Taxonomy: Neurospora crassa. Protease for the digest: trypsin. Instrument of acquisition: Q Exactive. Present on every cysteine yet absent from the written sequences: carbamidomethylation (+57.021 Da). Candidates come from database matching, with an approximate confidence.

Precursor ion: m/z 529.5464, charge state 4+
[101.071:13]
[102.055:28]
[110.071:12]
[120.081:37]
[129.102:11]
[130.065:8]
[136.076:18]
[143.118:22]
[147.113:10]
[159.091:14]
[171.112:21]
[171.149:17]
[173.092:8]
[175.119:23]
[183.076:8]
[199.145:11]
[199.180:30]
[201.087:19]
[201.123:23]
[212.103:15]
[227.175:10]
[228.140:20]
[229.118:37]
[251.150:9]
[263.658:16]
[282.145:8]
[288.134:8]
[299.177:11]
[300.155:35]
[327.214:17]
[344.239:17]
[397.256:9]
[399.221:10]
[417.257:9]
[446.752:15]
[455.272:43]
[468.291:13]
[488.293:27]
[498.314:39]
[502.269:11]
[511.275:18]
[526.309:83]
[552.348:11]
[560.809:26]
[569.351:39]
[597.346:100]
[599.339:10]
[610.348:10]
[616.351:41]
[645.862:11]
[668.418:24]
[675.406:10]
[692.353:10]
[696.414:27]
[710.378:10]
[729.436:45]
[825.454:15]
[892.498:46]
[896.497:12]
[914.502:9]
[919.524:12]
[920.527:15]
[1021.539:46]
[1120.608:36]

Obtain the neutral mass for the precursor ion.
Mass (neutral) 2114.156 Da, computed as (m/z − 1.00728) × 4.

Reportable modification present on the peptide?
No modifications to list.

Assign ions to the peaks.
101.071  imm. Q
102.055  imm. E
136.076  imm. Y
143.118  int GI-CO
171.112  int GI
171.149  int VV-CO
173.092  int EA-CO
175.119  y1
183.076  int EA-H2O
199.145  int VV
201.087  int EA
201.123  int VE-CO
228.140  b4²⁺
229.118  int VE
263.658  b5²⁺
282.145  int AVE-H2O
299.177  b6²⁺
300.155  int AVE
327.214  b3
399.221  int VEAV
417.257  y3
446.752  y7²⁺
455.272  b4
488.293  y4
498.314  a5
502.269  y8-H2O²⁺
511.275  y8²⁺
526.309  b5
560.809  y9²⁺
569.351  a6
597.346  b6
610.348  y10²⁺
616.351  y5
645.862  y11²⁺
668.418  a7
696.414  b7
710.378  y12²⁺
729.436  y6
825.454  b8
892.498  y7
896.497  b9
1021.539  y8
1120.608  y9

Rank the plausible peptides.
RGIQAAVEAVVEYLQANKR (near certain, 99%)

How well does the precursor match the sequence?
The mass error is -1.5 ppm, as the calculated m/z is 529.5472.

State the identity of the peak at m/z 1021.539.
For m/z 1021.539, the assignment is y8: the last 8 residues (EYLQANKR), charge 1+.